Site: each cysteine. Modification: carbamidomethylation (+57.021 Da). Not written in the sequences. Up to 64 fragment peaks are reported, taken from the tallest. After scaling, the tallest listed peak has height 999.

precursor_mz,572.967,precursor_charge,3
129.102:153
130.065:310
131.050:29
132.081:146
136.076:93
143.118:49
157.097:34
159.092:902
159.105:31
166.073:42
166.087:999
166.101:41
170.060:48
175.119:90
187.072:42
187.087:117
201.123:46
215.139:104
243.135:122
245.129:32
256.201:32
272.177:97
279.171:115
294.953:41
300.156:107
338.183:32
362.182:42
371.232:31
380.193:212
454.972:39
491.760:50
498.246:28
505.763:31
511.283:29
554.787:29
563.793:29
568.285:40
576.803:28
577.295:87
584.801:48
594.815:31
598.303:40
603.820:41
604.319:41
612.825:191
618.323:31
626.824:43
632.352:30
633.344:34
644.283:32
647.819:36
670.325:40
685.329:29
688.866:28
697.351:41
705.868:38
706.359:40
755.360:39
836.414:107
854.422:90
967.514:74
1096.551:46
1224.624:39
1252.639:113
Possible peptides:
  EIHSCKVLEGVWIF | 0.99
Modified residues: only the fixed ones | Molecular formula: C80H121N19O21S | Bonds covered: 10 of 13 | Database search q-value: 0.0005 | Protein: Gamma-crystallin S (CRYGS, P22914) | Protein positions: 126-139 | Organism: Homo sapiens | Order not fixed by the main ion series: E1-I2, S4-K6
Annotation:
m/z 166.087: y1
m/z 159.092: imm(W)
m/z 380.193: b3
m/z 129.102: int. GV-CO
m/z 243.135: b2
m/z 279.171: y2
m/z 1252.639: b11
m/z 836.414: b7-H2O
m/z 300.156: int. LEG
m/z 215.139: a2
m/z 854.422: b7
m/z 577.295: b10++
m/z 967.514: b8
m/z 1096.551: b9
m/z 626.824: b11++
m/z 187.072: int. EG
m/z 362.182: b3-H2O
m/z 568.285: b10-H2O++
m/z 755.360: b6
m/z 157.097: int. GV
m/z 338.183: int. IHS

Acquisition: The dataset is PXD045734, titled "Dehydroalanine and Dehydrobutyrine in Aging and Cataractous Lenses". This one is from Homo sapiens. Sample conditions: material: lens fiber cells; extract: urea-insoluble fraction; lens region: cortex. The protein sample was treated with trypsin for digestion. Acquisition: HCD on Q Exactive.